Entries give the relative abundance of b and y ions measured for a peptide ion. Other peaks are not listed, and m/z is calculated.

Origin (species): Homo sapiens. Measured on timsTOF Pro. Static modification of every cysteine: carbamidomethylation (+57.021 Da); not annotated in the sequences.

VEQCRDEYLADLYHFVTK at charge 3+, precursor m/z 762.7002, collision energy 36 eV
(229.118 32) b2
(248.160 77) y2
(316.182 21) y5++
(337.158 27) b5++
(397.713 41) y6++
(454.255 53) y7++
(459.193 82) b7++
(494.297 21) y4
(511.769 37) y8++
(517.208 25) b4
(540.724 38) b8++
(547.287 28) y9++
(597.266 34) b9++
(603.830 41) y10++
(631.356 72) y5
(632.785 24) b10++
(673.309 13) b5
(690.298 32) b11++
(788.336 24) b6
(794.420 100) y6
(896.902 46) b14++
(907.504 39) y7
(917.378 37) b7
(965.462 32) y15++
(970.436 36) b15++
(1019.970 26) b16++
(1022.531 41) y8
(1029.491 41) y16++
(1070.494 16) b17++
(1080.442 40) b8
(1093.568 33) y9
(1094.012 25) y17++
(1193.526 37) b9
(1206.652 13) y10
(1264.563 17) b10

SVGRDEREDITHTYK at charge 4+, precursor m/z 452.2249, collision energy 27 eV
(274.645 15) y4++
(310.176 9) y2
(381.711 6) y6++
(400.230 6) b4
(400.704 6) b7++
(411.224 28) y3
(465.225 6) b8++
(515.257 45) b5
(522.739 100) b9++
(548.283 14) y4
(579.281 17) b10++
(581.796 5) y9++
(629.805 15) b11++
(644.300 4) b6
(646.318 3) y10++
(649.330 9) y5
(698.334 8) b12++
(703.831 4) y11++
(748.858 4) b13++
(800.401 3) b7
(877.441 4) y7

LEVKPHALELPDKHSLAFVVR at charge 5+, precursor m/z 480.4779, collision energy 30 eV
(243.134 32) b2
(274.187 44) y2
(373.256 36) y3
(444.769 25) b8++
(464.772 54) y8++
(509.290 35) b9++
(520.324 100) y4
(565.832 36) b10++
(586.333 47) y10++
(591.361 75) y5
(614.358 8) b11++
(634.859 37) y11++
(691.401 55) y12++
(704.409 16) b6
(704.445 29) y6
(775.446 38) b7
(791.477 49) y7
(847.983 16) y15++
(888.530 18) b8
(928.536 14) y8
(1017.573 17) b9
(1268.711 7) y11

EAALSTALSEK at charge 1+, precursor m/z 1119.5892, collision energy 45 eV
(272.124 70) b3
(363.187 56) y3
(472.240 88) b5
(476.271 55) y4
(547.309 29) y5
(573.288 79) b6
(644.325 65) b7
(648.356 15) y6
(735.388 56) y7
(757.409 100) b8
(848.472 51) y8